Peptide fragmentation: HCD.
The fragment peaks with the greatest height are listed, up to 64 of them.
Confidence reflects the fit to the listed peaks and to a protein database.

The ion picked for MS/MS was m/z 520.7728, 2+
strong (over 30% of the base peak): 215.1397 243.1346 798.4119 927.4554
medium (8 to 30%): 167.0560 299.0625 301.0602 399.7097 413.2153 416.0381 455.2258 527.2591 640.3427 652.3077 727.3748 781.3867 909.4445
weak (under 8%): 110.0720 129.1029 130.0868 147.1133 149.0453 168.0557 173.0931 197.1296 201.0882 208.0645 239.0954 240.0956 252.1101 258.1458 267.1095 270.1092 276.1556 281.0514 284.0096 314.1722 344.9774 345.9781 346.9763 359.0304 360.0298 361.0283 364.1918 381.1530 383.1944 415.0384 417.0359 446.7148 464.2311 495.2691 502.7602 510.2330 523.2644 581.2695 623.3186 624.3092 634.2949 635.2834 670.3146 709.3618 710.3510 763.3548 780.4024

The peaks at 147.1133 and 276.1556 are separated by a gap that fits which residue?
They sit 129.0423 apart, and that matches glutamate (E) (residue mass 129.0426).

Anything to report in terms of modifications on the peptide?
Modifications to report: none.

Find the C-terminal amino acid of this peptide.
K (lysine).

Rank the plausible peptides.
IEASINHEK, almost certain, 99%

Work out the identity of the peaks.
[(147.1133, "y_1"), (276.1556, "y_2"), (413.2153, "y_3"), (527.2591, "y_4"), (640.3427, "y_5"), (727.3748, "y_6"), (364.1918, "y_6^2"), (798.4119, "y_7"), (399.7097, "y_7^2"), (927.4554, "y_8"), (464.2311, "y_8^2"), (243.1346, "b_2"), (314.1722, "b_3"), (129.1029, "y_1-H2O"), (130.0868, "y_1-NH3"), (258.1458, "y_2-H2O"), (510.2330, "y_4-NH3"), (623.3186, "y_5-NH3"), (709.3618, "y_6-H2O"), (710.3510, "y_6-NH3"), (780.4024, "y_7-H2O"), (781.3867, "y_7-NH3"), (909.4445, "y_8-H2O"), (455.2258, "y_8-H2O^2"), (215.1397, "a_2"), (173.0931, "int EA-CO"), (201.0882, "int EA"), (252.1101, "int NH"), (267.1095, "int HE"), (381.1530, "int NHE"), (110.0720, "Imm-H")]

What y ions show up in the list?
y1, y2, y3, y4, y5, y6, y7 and y8.